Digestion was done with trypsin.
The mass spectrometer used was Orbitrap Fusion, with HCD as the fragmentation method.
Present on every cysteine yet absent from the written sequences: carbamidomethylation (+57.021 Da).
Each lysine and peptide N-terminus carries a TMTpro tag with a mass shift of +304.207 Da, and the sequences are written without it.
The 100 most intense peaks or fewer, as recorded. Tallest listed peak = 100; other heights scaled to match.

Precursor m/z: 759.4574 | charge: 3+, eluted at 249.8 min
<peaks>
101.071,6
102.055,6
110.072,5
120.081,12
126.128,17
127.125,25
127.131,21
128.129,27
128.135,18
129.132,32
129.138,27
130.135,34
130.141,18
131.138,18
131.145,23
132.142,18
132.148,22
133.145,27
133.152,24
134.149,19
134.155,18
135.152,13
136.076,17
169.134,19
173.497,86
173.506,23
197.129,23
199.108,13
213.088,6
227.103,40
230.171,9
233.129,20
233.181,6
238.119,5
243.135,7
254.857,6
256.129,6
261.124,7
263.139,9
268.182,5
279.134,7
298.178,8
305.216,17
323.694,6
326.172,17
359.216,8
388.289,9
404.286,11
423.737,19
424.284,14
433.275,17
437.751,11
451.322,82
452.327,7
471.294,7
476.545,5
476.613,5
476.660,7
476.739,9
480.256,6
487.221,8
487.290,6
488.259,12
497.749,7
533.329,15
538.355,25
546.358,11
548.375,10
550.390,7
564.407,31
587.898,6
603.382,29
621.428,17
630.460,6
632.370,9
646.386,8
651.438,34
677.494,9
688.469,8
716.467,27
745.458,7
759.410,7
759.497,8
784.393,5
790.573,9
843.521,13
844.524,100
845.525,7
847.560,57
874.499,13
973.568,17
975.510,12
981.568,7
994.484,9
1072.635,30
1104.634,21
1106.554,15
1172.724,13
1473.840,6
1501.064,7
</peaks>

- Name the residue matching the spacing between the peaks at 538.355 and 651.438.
  The gap comes to 113.083. The residue that fits is leucine or isoleucine (L/I), residue mass 113.084.

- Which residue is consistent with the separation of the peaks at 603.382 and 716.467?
  The two peaks differ by 113.085; this matches leucine or isoleucine (L/I), residue mass 113.084.

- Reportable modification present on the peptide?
  No, none to report.

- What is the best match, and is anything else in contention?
  QLGLQPYPEVPVLSK (prob. 0.99)

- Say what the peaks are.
  844.52 b5
451.32 y1
847.56 y5
651.44 y3
130.14 reporter ion
129.13 reporter ion
603.38 b3
129.14 reporter ion
128.13 reporter ion
716.47 b4
133.15 reporter ion
538.36 y2
127.13 reporter ion
133.15 reporter ion
131.15 reporter ion
132.15 reporter ion
127.13 reporter ion
1104.63 b7
134.15 reporter ion
130.14 reporter ion
134.16 reporter ion
128.14 reporter ion
132.14 reporter ion
131.14 reporter ion
126.13 reporter ion
305.22 intact tag
136.08 imm Y
433.28 b1
326.17 internal PEV
424.28 y5²⁺
1172.72 y8
135.15 reporter ion
546.36 b2
688.47 a4
487.22 internal PYPE
845.53 b5 isotope
452.33 y1 isotope
101.07 imm Q
102.06 imm E

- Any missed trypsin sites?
  It has none.